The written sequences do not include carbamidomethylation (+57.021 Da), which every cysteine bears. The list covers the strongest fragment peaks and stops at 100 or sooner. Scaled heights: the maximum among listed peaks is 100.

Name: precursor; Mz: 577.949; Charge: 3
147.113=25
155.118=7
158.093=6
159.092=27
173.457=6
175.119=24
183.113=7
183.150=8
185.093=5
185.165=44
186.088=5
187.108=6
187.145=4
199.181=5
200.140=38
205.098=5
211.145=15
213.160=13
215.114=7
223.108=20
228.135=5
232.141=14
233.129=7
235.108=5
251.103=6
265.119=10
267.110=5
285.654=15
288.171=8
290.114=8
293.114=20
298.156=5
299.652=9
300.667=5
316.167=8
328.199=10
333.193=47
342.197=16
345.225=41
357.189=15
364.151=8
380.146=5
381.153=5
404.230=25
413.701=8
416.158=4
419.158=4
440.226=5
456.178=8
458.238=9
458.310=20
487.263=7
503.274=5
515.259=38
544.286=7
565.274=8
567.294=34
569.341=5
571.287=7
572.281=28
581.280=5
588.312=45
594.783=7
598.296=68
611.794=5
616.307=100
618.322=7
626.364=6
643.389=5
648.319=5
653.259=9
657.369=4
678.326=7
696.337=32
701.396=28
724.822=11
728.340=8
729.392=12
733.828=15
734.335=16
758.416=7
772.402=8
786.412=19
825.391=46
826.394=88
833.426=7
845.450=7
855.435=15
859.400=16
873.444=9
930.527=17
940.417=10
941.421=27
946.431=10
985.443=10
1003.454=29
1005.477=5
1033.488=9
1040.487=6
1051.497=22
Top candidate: RAETGTLGSYEYAWK
Est. probability: 0.99
Also possible: -
PTMs: none
Matched intensity: 46%
From protein: Sodium:neurotransmitter symporter family protein (HMPREF0397_1241, D5RDF6)
Protein's organism: Fusobacterium nucleatum
Labelled peaks:
- 616.307: b6
- 598.296: b6-H2O
- 333.193: y2
- 588.312: a6
- 515.259: b5
- 567.294: y4
- 696.337: y5
- 1003.454: y8
- 701.396: a7
- 572.281: prec-NH3^3
- 159.092: imm(W)
- 404.230: y3
- 147.113: y1
- 786.412: b8
- 859.400: y6
- 357.189: b3
- 855.435: b9-H2O
- 729.392: b7
- 946.431: y7
- 985.443: y8-H2O
- 458.238: b4
- 299.652: b6-H2O^2
- 873.444: b9
- 364.151: int. EYA
- 316.167: y2-NH3
- 456.178: int. YEY
- 678.326: y5-H2O
- 845.450: a9
- 487.263: a5
- 758.416: a8
- 440.226: b4-H2O
- 380.146: int. SYE

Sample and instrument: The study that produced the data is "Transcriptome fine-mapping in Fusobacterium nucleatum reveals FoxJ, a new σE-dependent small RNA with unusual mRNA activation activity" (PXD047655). Taxonomy: Fusobacterium nucleatum subsp. nucleatum ATCC 23726. Sample details: strain: ATCC 23726; material: cells; genome: NZ_CP028109.1. Proteins were digested with trypsin. Setup: Orbitrap Fusion, HCD.